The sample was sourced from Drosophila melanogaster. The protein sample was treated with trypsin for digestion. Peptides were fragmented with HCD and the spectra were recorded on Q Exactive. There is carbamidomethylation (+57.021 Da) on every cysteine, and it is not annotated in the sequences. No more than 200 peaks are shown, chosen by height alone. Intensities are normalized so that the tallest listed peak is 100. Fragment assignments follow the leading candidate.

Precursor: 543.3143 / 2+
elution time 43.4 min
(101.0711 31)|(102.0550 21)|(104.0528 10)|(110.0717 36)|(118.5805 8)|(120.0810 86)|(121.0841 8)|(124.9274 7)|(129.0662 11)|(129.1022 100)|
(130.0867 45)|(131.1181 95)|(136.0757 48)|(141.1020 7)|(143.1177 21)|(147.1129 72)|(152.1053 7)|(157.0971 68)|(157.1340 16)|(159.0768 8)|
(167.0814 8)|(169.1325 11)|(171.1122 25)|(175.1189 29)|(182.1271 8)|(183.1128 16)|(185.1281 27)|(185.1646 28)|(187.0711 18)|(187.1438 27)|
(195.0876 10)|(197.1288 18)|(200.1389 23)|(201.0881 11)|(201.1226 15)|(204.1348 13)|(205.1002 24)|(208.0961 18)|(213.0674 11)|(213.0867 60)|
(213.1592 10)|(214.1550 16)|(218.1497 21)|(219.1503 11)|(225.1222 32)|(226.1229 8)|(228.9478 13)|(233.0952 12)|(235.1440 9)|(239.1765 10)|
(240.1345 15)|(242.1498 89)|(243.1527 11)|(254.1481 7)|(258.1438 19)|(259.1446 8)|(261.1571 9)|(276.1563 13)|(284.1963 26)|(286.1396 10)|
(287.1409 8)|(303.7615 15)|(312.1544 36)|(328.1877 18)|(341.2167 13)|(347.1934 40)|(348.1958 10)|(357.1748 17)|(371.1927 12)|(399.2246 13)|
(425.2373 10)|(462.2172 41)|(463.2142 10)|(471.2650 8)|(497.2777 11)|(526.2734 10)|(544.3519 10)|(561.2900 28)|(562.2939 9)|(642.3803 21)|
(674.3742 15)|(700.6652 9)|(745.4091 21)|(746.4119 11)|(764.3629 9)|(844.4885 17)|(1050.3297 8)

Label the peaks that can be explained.
147.1129 [y1]; 276.1563 [y2]; 347.1934 [y3]; 462.2172 [y4]; 561.2900 [y5]; 674.3742 [y6]; 745.4091 [y7]; 844.4885 [y8]; 242.1498 [b2]; 341.2167 [b3]; 129.1022 [y1-H2O]; 130.0867 [y1-NH3]; 258.1438 [y2-H2O]; 225.1222 [b2-NH3]; 214.1550 [a2]; 284.1963 [int. VAL]; 286.1396 [int. VDA]; 328.1877 [int. LVD]; 399.2246 [int. ALVD]; 101.0711 [immonium Q]; 102.0550 [immonium E]; 226.1229 [b2-NH3 isotope]; 243.1527 [b2 isotope]; 259.1446 [y2-H2O isotope]; 348.1958 [y3 isotope]; 562.2939 [y5 isotope]; 746.4119 [y7 isotope]

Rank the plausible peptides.
LQVALVDAEK, probability 0.99